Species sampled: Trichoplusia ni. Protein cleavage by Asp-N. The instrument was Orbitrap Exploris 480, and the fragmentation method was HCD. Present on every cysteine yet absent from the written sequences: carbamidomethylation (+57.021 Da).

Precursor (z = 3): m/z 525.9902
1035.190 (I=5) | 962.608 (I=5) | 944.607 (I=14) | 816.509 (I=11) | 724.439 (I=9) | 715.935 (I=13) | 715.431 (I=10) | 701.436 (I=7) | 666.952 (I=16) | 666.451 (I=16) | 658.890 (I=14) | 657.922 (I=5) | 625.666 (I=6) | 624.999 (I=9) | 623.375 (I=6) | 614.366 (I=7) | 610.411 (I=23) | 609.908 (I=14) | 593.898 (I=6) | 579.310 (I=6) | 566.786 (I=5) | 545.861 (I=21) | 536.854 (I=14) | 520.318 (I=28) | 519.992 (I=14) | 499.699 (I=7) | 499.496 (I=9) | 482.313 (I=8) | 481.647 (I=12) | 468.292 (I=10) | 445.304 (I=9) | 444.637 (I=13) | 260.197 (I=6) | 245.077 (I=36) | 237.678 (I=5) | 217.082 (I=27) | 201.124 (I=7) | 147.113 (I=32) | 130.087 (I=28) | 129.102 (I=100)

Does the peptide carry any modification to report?
Modifications to report: none.

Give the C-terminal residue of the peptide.
Residue: lysine (K).

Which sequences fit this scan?
1. DELKKAYRKLALK 0.90
2. DEIKKAYRKLALK 0.05
Mass alone cannot separate the I and L versions.

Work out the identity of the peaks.
129.102,y1-H2O
130.087,y1-NH3
147.113,y1
217.082,a2
245.077,b2
260.197,y2
444.637,y11+++
519.992,prec-H2O+++
520.318,prec-NH3+++
545.861,y9++
609.908,y10++
614.366,b10-H2O++
623.375,b10++
658.890,b11++
666.451,y11++
666.952,y11++ 13C
715.431,b12++
715.935,b12++ 13C
962.608,y8